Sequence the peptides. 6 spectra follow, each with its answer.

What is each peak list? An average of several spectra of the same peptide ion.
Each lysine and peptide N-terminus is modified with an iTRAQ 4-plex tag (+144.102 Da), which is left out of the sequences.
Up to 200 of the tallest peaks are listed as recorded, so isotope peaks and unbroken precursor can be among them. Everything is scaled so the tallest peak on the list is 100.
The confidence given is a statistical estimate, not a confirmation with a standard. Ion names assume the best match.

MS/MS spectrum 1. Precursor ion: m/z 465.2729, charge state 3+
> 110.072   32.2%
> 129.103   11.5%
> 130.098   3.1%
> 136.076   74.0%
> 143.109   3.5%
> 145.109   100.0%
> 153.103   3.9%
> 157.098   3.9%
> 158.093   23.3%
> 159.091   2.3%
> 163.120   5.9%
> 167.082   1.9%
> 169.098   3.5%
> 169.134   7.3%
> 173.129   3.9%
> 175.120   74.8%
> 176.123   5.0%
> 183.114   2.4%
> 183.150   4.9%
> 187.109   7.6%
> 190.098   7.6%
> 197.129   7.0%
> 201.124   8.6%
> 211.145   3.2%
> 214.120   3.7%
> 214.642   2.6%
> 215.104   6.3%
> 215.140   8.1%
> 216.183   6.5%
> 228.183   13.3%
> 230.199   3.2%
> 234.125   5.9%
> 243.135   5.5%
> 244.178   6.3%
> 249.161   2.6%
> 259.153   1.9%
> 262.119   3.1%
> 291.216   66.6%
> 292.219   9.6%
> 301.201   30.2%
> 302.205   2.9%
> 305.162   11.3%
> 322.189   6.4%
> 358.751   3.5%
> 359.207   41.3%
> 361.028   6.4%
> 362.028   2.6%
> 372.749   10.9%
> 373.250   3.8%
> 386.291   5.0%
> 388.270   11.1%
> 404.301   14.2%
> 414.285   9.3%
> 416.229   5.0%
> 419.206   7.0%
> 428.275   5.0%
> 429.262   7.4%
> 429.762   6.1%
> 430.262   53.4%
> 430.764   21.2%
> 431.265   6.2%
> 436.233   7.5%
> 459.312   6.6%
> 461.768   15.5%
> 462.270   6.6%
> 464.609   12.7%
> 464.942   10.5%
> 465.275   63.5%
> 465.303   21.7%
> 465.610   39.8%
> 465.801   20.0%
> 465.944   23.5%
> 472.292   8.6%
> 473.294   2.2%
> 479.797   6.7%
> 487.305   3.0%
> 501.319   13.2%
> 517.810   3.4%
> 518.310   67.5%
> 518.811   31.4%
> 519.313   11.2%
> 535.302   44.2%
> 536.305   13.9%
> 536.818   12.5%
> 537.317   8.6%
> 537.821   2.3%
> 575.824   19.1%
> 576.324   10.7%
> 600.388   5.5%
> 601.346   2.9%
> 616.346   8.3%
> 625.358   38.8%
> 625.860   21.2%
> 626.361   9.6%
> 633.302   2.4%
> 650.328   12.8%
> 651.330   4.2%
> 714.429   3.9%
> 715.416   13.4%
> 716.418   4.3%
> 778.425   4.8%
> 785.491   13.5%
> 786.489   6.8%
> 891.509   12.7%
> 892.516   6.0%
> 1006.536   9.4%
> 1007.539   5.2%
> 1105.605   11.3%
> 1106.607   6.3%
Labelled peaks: cleaved tag at 145.109 | y1-NH3 at 158.093 | y1 at 175.120 | y1 M+1 at 176.123 | a1 at 216.183 | b1 at 244.178 | y2-NH3 at 305.162 | y2 at 322.189 | b2 at 359.207 | b4++ at 372.749 | b4++ M+1 at 373.250 | y3-NH3 at 419.206 | b5++ at 430.262 | b5++ M+1 at 430.764 | b5++ M+2 at 431.265 | y3 at 436.233 | y6++ at 461.768 | y6++ M+1 at 462.270 | p+++ at 465.275 | p+++ M+1 at 465.610 | p+++ M+2 at 465.944 | b3 at 472.292 | b3 M+1 at 473.294 | b6++ at 479.797 | internal KDV at 487.305 | internal DIK at 501.319 | y7++ at 518.310 | y7++ M+1 at 518.811 | y7++ M+2 at 519.313 | y4 at 535.302 | y4 M+1 at 536.305 | b7++ at 536.818 | b7++ M+1 at 537.317 | b7++ M+2 at 537.821 | y8++ at 575.824 | y8++ M+1 at 576.324 | internal IKDV at 600.388 | b8-H2O++ at 601.346 | internal DIKD at 616.346 | y5-NH3 at 633.302 | y5 at 650.328 | y5 M+1 at 651.330
Candidates, best first:
#1 VDIKDVNFR | 99%
Matched intensity: 55%; Species: Plasmodium falciparum

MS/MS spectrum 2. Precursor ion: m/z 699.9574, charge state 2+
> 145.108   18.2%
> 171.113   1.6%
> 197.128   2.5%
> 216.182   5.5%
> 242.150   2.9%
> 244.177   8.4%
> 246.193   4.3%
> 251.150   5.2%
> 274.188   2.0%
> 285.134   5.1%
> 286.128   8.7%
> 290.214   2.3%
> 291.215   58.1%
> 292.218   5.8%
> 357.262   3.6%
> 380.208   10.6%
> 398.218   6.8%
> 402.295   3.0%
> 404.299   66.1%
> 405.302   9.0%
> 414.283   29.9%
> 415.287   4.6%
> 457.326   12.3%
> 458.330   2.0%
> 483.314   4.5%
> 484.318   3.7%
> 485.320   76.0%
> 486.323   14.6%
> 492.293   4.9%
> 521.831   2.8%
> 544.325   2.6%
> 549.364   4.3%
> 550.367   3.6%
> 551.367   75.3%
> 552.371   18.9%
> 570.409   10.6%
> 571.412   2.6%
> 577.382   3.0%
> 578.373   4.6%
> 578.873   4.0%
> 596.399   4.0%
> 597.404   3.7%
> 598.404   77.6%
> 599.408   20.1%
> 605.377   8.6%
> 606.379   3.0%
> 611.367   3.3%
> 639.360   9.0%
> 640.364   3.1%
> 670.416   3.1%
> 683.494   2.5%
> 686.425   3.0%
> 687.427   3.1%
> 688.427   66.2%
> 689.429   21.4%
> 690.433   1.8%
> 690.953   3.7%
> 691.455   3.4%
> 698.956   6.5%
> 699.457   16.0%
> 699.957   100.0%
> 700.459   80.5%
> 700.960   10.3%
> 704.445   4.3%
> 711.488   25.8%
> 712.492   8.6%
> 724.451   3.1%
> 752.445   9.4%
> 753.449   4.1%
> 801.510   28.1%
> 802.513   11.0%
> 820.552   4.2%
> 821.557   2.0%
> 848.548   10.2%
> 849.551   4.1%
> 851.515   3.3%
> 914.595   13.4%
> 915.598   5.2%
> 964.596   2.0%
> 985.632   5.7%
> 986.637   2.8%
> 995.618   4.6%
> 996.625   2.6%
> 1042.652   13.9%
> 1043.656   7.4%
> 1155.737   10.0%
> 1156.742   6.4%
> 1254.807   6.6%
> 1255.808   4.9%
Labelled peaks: cleaved tag at 145.108 | internal LG at 171.113 | a1 at 216.182 | internal LGA at 242.150 | b1 at 244.177 | internal LH at 251.150 | y1-NH3 at 274.188 | internal HF at 285.134 | y1 at 291.215 | y1 M+1 at 292.218 | b2 at 357.262 | internal LHF at 398.218 | y2 at 404.299 | y2 M+1 at 405.302 | b3 at 414.283 | b3 M+1 at 415.287 | a4 at 457.326 | a4 M+1 at 458.330 | b4 at 485.320 | b4 M+1 at 486.323 | y8++ at 521.831 | y3 at 551.367 | y3 M+1 at 552.371 | a5 at 570.409 | a5 M+1 at 571.412 | y9++ at 578.373 | y9++ M+1 at 578.873 | b5 at 598.404 | b5 M+1 at 599.408 | y4-H2O at 670.416 | a6 at 683.494 | y4 at 688.427 | y4 M+1 at 689.429 | y4 M+2 at 690.433 | p-H2O++ at 690.953 | p-H2O++ M+1 at 691.455 | p++ at 699.957 | p++ M+1 at 700.459 | p++ M+2 at 700.960 | b6 at 711.488 | b6 M+1 at 712.492 | y5 at 801.510 | y5 M+1 at 802.513 | a7 at 820.552 | a7 M+1 at 821.557 | b7 at 848.548 | b7 M+1 at 849.551 | y6 at 914.595 | y6 M+1 at 915.598 | y7 at 985.632 | y7 M+1 at 986.637 | b8 at 995.618 | b8 M+1 at 996.625 | y8 at 1042.652 | y8 M+1 at 1043.656 | y9 at 1155.737 | y9 M+1 at 1156.742
Candidates, best first:
#1 VLGALLHFLK | 99%
Matched intensity: 86%

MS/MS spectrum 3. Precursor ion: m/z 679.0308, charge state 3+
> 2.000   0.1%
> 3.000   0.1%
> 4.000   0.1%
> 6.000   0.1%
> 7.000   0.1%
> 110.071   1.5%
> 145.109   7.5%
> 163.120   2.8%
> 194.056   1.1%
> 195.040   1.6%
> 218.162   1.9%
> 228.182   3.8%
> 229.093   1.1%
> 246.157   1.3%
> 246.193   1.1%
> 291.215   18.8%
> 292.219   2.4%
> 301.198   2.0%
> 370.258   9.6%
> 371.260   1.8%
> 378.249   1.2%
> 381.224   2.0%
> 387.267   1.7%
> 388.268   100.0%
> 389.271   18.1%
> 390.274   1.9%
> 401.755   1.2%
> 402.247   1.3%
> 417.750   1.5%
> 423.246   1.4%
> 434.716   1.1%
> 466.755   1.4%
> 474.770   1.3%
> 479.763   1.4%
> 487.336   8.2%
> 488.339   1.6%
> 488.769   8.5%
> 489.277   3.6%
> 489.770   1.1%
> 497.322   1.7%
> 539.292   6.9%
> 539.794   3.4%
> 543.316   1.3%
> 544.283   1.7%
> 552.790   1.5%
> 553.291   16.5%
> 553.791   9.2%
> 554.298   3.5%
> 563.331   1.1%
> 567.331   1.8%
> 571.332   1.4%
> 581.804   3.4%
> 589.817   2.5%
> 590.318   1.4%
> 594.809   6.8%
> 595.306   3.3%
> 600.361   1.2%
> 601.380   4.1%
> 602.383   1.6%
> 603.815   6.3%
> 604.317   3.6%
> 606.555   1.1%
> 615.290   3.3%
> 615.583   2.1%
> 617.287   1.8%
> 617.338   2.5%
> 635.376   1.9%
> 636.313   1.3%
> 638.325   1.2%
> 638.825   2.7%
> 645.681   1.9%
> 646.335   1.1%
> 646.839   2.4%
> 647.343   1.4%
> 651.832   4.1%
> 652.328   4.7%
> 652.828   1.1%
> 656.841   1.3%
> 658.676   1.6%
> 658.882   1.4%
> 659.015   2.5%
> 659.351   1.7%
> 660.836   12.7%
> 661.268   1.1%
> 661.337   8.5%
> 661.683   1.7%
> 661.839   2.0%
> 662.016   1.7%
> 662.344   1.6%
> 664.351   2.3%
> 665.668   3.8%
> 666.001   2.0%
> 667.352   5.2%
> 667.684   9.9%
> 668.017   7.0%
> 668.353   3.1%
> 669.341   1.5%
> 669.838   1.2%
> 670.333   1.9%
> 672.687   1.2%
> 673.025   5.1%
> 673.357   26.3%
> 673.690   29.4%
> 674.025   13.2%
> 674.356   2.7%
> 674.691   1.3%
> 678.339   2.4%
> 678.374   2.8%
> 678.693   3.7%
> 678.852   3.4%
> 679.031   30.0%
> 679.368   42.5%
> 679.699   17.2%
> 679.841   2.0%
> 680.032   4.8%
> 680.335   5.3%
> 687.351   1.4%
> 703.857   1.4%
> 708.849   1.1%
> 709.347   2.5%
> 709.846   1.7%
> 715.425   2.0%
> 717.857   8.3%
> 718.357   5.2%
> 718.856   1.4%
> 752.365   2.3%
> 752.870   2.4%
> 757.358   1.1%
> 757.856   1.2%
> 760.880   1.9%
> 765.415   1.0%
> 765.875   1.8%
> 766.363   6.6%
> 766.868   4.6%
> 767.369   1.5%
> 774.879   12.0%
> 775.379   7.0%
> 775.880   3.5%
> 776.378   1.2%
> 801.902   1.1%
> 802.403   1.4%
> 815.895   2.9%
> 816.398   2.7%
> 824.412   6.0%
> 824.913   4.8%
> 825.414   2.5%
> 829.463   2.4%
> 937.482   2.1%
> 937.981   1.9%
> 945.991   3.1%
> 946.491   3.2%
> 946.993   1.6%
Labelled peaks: cleaved tag at 145.109 | a1 at 218.162 | internal NN at 229.093 | b1 at 246.157 | y1 at 291.215 | y1 M+1 at 292.219 | y2-H2O at 370.258 | y2-H2O M+1 at 371.260 | b4++ at 381.224 | y2 at 388.268 | y2 M+1 at 389.271 | y2 M+2 at 390.274 | internal EK at 402.247 | b6-H2O++ at 479.763 | y3 at 487.336 | y3 M+1 at 488.339 | b6++ at 488.769 | b6++ M+1 at 489.277 | b7-H2O++ at 544.283 | b7++ at 553.291 | b7++ M+1 at 553.791 | b7++ M+2 at 554.298 | b8-H2O++ at 594.809 | b8-H2O++ M+1 at 595.306 | y4 at 601.380 | y4 M+1 at 602.383 | b8++ at 603.815 | b8++ M+1 at 604.317 | internal NEKT at 617.338 | b9-H2O++ at 651.832 | b9-NH3++ at 652.328 | b9-NH3++ M+1 at 652.828 | b9++ at 660.836 | b9++ M+1 at 661.337 | b9++ M+2 at 661.839 | b9++ M+3 at 662.344 | p-H2O+++ at 673.025 | p-NH3+++ at 673.357 | p-NH3+++ M+1 at 673.690 | p-NH3+++ M+2 at 674.025 | p-NH3+++ M+3 at 674.356 | p+++ at 679.031 | p+++ M+1 at 679.368 | p+++ M+2 at 679.699 | p+++ M+3 at 680.032 | b10-H2O++ at 708.849 | b10-NH3++ at 709.347 | b10-NH3++ M+1 at 709.846 | y5 at 715.425 | b10++ at 717.857 | b10++ M+1 at 718.357 | b10++ M+2 at 718.856 | y11-NH3++ at 765.415 | b11-H2O++ at 765.875 | b11-NH3++ at 766.363 | b11-NH3++ M+1 at 766.868 | b11-NH3++ M+2 at 767.369 | b11++ at 774.879 | b11++ M+1 at 775.379 | b11++ M+2 at 775.880 | b11++ M+3 at 776.378 | b12-NH3++ at 815.895 | b12-NH3++ M+1 at 816.398 | b12++ at 824.412 | b12++ M+1 at 824.913 | b12++ M+2 at 825.414 | y6 at 829.463
Candidates, best first:
#1 TNEKTNETNNNVPK | 99%
Matched intensity: 75%

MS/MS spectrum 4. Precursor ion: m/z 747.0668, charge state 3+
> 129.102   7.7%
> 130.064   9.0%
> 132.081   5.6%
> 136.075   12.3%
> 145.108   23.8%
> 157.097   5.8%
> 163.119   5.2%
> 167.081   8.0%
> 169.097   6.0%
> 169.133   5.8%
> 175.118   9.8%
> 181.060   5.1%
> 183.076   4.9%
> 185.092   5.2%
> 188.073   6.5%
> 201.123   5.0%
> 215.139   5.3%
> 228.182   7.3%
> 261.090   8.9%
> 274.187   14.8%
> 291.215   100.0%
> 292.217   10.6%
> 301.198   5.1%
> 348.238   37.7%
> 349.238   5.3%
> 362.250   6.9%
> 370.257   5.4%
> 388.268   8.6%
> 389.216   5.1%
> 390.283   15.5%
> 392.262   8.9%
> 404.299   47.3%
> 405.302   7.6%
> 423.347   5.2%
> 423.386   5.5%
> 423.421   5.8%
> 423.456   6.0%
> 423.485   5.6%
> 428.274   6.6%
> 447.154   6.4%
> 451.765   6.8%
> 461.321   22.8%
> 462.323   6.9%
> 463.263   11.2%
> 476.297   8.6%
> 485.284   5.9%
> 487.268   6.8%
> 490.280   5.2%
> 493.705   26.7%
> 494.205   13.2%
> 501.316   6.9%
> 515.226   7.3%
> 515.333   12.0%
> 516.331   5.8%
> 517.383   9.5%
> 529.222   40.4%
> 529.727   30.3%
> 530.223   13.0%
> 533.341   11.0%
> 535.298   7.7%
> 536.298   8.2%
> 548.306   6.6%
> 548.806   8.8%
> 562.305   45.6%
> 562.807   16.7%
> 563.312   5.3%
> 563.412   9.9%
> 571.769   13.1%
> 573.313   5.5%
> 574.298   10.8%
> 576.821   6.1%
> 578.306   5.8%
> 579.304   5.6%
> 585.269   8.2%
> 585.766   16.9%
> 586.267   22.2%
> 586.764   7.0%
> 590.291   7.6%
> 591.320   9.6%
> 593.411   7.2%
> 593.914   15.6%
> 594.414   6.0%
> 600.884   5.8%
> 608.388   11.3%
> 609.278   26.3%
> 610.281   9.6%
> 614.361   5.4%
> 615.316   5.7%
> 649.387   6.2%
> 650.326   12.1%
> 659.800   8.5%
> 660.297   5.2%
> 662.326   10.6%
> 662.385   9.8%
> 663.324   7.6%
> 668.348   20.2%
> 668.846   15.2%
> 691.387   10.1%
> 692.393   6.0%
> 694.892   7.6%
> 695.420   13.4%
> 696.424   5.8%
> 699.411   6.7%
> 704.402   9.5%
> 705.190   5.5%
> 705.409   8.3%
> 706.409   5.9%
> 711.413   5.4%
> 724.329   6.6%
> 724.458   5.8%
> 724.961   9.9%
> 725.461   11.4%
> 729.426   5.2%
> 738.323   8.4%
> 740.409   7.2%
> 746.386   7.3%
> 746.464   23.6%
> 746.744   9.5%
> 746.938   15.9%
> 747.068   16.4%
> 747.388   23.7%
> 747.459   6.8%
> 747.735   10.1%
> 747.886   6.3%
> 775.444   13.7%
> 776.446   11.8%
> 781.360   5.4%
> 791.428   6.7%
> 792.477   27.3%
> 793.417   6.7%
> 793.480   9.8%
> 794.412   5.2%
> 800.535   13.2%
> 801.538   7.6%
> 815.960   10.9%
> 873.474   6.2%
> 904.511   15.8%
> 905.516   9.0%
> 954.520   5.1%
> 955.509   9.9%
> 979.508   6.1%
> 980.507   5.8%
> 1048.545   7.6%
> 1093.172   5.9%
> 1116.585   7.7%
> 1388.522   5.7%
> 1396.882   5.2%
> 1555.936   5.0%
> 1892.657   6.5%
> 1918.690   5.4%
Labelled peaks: imm(Y) at 136.075 | cleaved tag at 145.108 | y1-NH3 at 274.187 | y1 at 291.215 | y1 M+1 at 292.217 | y2 at 404.299 | y2 M+1 at 405.302 | internal KPD at 485.284 | y3-H2O at 515.333 | y3-H2O M+1 at 516.331 | y3 at 533.341 | b6++ at 562.305 | b6++ M+1 at 562.807 | b6++ M+2 at 563.312 | b3 at 609.278 | b3 M+1 at 610.281 | y4 at 662.385 | b8++ at 668.348 | b8++ M+1 at 668.846 | y9++ at 694.892 | b4 at 738.323 | p+++ at 747.068 | y5 at 791.428 | y11++ at 815.960 | y12++ at 873.474 | y6 at 904.511 | y6 M+1 at 905.516 | y8 at 1116.585
Candidates, best first:
#1 WYDELKPDIEEELK | 99%
Matched intensity: 30%

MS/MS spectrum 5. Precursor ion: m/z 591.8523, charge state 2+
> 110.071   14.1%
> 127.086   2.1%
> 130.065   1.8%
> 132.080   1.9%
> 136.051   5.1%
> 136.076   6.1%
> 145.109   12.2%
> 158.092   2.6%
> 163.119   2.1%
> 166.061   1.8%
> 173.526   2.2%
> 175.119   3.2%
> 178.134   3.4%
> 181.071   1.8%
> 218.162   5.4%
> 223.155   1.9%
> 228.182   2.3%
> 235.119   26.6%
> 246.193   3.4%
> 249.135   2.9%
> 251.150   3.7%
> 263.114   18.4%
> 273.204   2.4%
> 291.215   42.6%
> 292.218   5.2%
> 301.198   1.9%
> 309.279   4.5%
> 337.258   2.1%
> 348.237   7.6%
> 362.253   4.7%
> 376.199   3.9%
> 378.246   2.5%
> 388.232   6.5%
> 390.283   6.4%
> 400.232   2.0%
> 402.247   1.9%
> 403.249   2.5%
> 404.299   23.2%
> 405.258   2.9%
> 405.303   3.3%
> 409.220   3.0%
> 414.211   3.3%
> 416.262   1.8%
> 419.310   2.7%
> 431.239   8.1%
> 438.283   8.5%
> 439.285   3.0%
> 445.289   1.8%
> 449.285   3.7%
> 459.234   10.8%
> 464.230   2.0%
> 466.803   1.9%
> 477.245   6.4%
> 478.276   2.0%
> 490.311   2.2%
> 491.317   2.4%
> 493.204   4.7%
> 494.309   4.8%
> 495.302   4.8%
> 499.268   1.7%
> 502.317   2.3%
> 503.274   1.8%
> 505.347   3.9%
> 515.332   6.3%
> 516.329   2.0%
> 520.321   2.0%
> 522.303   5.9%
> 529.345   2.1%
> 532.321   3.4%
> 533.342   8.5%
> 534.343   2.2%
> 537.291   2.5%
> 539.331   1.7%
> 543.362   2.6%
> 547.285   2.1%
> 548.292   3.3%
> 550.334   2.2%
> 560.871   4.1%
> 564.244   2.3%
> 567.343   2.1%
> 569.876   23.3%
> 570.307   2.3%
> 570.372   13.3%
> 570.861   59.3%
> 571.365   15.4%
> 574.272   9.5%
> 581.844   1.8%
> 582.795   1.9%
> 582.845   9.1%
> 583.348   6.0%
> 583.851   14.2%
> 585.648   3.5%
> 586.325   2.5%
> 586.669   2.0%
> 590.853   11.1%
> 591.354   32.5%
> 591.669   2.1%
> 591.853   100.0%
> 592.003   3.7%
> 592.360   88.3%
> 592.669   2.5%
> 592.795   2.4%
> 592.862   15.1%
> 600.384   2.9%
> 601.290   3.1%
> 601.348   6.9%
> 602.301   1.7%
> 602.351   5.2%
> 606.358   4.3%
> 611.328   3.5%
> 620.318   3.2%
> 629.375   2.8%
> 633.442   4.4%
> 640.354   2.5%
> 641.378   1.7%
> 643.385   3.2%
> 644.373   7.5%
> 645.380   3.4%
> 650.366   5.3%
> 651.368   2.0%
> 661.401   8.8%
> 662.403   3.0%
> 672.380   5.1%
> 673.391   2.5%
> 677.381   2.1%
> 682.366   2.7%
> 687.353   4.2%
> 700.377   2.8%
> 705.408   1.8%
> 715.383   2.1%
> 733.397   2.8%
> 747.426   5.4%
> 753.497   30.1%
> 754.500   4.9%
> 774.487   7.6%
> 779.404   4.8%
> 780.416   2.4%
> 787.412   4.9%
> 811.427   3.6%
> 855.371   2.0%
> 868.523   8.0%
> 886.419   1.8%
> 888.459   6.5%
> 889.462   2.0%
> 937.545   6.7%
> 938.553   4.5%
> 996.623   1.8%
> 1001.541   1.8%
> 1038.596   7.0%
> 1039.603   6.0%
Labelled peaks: imm(Y) at 136.076 | cleaved tag at 145.109 | a1 at 218.162 | y1-H2O at 273.204 | y1 at 291.215 | y1 M+1 at 292.218 | y2 at 404.299 | y2 M+1 at 405.303 | b2 at 409.220 | a3 at 494.309 | y3-H2O at 515.332 | y3-H2O M+1 at 516.329 | b3 at 522.303 | y3 at 533.342 | y3 M+1 at 534.343 | p-H2O++ at 582.845 | p-H2O++ M+1 at 583.348 | p++ at 591.853 | p++ M+1 at 592.360 | p++ M+2 at 592.862 | y4-H2O at 643.385 | y4-NH3 at 644.373 | y4-NH3 M+1 at 645.380 | b4 at 650.366 | b4 M+1 at 651.368 | y4 at 661.401 | y4 M+1 at 662.403 | y5 at 774.487 | b5 at 779.404 | b5 M+1 at 780.416 | y6 at 937.545 | y6 M+1 at 938.553
Candidates, best first:
#1 TYLQELK | 99%
Matched intensity: 40%

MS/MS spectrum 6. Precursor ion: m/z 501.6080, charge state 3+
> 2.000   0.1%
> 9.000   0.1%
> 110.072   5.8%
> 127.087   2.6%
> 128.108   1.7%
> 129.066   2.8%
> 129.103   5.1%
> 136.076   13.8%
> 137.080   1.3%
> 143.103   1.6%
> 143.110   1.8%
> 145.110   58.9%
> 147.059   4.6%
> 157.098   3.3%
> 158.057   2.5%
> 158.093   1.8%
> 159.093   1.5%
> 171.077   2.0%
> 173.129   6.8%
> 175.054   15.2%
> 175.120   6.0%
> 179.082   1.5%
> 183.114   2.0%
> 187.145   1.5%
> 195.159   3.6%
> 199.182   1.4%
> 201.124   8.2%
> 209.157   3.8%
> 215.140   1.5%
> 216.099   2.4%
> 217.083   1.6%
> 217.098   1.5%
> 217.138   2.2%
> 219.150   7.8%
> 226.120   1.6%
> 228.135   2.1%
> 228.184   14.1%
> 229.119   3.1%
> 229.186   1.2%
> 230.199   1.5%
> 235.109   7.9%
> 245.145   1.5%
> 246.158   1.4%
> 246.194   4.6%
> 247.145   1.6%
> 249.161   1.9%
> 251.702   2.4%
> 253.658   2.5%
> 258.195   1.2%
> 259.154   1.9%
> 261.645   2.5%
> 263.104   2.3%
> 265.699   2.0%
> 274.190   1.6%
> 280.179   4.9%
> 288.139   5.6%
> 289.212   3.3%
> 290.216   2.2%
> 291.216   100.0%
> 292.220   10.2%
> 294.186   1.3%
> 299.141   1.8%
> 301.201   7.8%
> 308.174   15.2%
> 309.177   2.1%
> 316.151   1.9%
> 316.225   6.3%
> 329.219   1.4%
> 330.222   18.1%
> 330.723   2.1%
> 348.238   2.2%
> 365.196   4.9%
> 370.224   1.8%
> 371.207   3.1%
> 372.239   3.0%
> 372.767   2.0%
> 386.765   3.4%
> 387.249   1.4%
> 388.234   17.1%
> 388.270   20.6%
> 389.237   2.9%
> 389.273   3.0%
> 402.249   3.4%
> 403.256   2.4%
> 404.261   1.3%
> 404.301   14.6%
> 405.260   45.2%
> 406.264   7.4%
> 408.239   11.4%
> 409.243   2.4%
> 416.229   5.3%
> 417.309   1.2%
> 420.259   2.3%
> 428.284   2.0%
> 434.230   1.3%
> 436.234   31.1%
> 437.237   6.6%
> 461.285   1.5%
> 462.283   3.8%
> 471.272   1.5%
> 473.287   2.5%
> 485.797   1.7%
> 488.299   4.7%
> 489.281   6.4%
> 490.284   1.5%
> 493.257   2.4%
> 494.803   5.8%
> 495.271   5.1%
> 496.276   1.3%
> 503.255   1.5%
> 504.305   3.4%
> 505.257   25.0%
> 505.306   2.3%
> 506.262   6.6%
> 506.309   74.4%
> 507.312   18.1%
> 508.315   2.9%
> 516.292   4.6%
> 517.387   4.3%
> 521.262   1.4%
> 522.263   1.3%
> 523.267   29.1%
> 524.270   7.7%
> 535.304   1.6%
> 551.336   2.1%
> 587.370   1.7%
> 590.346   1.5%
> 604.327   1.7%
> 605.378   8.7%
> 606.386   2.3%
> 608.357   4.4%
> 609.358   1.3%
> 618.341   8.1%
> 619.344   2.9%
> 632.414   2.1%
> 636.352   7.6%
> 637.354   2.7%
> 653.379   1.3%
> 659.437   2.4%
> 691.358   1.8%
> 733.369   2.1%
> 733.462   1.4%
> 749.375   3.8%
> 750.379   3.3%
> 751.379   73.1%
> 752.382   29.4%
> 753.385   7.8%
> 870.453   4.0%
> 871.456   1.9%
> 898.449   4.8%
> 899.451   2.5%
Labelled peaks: internal GA at 129.066 | imm(Y) at 136.076 | imm(Y) M+1 at 137.080 | cleaved tag at 145.110 | internal SL-CO at 173.129 | internal SL-H2O at 183.114 | internal SL at 201.124 | internal TN at 216.099 | internal FV-CO at 219.150 | internal LD at 229.119 | internal DF-CO at 235.109 | y3-NH3++ at 245.145 | internal FV at 247.145 | y3++ at 253.658 | internal DF at 263.104 | y1-NH3 at 274.190 | a1 at 280.179 | y1 at 291.216 | y1 M+1 at 292.220 | y4-H2O++ at 294.186 | b1 at 308.174 | b1 M+1 at 309.177 | internal SLD at 316.151 | b2 at 365.196 | y2-H2O at 387.249 | y2-NH3 at 388.234 | y2-NH3 M+1 at 389.237 | y2 at 405.260 | y2 M+1 at 406.264 | a3 at 408.239 | a3 M+1 at 409.243 | b3 at 436.234 | b3 M+1 at 437.237 | y3-H2O at 488.299 | y3-NH3 at 489.281 | y3-NH3 M+1 at 490.284 | a4 at 495.271 | a4 M+1 at 496.276 | b4-H2O at 505.257 | b4-H2O M+1 at 506.262 | y3 at 506.309 | y3 M+1 at 507.312 | y3 M+2 at 508.315 | b4 at 523.267 | b4 M+1 at 524.270 | y4-H2O at 587.370 | y4 at 605.378 | y4 M+1 at 606.386 | a5 at 608.357 | a5 M+1 at 609.358 | b5-H2O at 618.341 | b5-H2O M+1 at 619.344 | b5 at 636.352 | b5 M+1 at 637.354 | b6-H2O at 733.369 | b6 at 751.379 | b6 M+1 at 752.382 | b6 M+2 at 753.385 | a7 at 870.453 | a7 M+1 at 871.456 | b7 at 898.449 | b7 M+1 at 899.451
Candidates, best first:
#1 YGASLDFVTNK | 99%
Matched intensity: 71%

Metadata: Sample species: Plasmodium falciparum. Frag. method: HCD.